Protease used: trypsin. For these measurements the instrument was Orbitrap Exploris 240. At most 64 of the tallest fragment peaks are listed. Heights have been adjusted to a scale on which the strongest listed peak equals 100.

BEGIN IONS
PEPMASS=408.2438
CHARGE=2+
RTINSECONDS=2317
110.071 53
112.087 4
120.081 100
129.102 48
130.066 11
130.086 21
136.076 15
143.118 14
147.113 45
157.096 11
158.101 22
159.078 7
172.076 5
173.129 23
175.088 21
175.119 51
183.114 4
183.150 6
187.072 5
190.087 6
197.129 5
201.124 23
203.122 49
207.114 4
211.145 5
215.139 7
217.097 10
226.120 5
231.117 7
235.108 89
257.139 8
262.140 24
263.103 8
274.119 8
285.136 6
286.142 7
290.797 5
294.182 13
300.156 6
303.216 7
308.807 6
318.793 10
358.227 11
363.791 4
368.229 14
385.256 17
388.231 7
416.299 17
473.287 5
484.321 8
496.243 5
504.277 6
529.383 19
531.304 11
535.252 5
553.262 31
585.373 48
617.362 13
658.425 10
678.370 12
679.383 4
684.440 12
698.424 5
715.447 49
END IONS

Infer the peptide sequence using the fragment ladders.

Neutral precursor mass: 814.473 Da, from m/z 408.2438 at charge 2+.

y ladder (C-terminus first), start = water + proton (19.018):
y1 175.119: +156.101 = R
y3 385.256: +210.137 = possibly L/I + P (order not shown)
y4 484.321: +99.065 = V
y5 585.373: +101.052 = T
y6 684.440: +99.067 = V
Whole peptide (MH+) minus the last y ion: 131.04 = M

That gives MVTV[gap 210.137]R; these steps do not settle the rest.

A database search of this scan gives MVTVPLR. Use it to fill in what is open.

- PL: calculated 210.137, observed 210.137
The peptide's calculated mass is 814.473 Da.

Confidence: very strong, 99%
Peak annotations: y1 175.119 | y3 385.256 | y4 484.321 | y5 585.373 | y6 684.440 | b2 231.117 | y3-NH3 368.229 | a2 203.122 | immonium R-NH3 112.087